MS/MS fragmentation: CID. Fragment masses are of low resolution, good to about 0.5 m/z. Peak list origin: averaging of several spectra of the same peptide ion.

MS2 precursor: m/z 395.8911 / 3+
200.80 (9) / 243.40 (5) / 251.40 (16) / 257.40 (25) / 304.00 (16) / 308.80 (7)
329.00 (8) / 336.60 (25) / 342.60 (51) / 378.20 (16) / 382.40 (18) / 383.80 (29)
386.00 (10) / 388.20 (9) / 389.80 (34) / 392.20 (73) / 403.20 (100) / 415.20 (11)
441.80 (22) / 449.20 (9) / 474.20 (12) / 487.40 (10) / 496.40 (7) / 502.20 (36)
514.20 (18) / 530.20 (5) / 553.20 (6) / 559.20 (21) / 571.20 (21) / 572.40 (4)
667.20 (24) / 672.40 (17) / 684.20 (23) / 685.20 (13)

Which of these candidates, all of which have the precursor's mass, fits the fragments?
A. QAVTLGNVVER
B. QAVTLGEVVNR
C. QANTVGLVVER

C

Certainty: near certain
Interpreted peaks:
* 403.20 = y3
* 392.20 = b8(2+)
* 342.60 = b7(2+)
* 502.20 = y4
* 389.80 = precursor-H2O(3+)
* 336.60 = y6(2+)
* 684.20 = b7
* 441.80 = b9(2+)
* 571.20 = b6
* 514.20 = b5
* 672.40 = y6
* 304.00 = y2
* 685.20 = b7 iso1
* 415.20 = b4
* 553.20 = b6-H2O